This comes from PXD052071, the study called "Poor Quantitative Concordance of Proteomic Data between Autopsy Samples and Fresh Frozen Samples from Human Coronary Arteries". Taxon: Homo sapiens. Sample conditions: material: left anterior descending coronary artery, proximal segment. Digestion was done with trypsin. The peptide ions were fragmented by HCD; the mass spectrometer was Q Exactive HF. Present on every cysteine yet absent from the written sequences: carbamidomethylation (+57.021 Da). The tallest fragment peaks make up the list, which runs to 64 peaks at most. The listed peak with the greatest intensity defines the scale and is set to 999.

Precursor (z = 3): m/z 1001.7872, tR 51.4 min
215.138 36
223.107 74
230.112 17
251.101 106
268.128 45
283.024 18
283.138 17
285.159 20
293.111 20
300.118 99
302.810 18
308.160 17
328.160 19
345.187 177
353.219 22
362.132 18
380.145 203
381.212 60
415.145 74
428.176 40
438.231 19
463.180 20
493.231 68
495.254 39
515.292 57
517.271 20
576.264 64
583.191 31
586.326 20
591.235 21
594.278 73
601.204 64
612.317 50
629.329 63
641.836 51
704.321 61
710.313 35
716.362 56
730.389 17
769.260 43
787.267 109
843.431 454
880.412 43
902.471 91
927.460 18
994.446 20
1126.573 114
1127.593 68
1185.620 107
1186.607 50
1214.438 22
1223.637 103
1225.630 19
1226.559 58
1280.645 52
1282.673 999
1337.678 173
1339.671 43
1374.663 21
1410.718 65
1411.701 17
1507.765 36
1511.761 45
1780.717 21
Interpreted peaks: 345.187 = y3 +P[+15.9949]GR, 515.292 = y5 +GL, 586.326 = y6 +A, 730.389 = y8 +GS, 843.431 = y9 +P[+15.9949], 1126.573 = y12 +P[+15.9949]GL, 1223.637 = y13 +P, 612.317 = y13++, 1280.645 = y14 +G, 1337.678 = y15 +G, 1507.765 = y17 +GL, 300.118 = b3 +GEP[+15.9949], 601.204 = b6 +GED, 787.267 = b8 +GE, 1214.438 = b12, 1780.717 = b19, 328.160 = y3-NH3, 285.159 = y6-NH3++, 583.191 = b6-H2O, 769.260 = b8-H2O, 268.128 = internal GPP[+15.9949], 283.138 = internal QGP, 381.212 = internal PP[+15.9949]GL, 415.145 = internal P[+15.9949]GED, 428.176 = internal P[+15.9949]GEQ
Rank 1: GEP[+15.9949]GEDGEP[+15.9949]GEQGPQGLGGPP[+15.9949]GLP[+15.9949]GSAGLP[+15.9949]GR 35%
Neutral mass: 3002.340 Da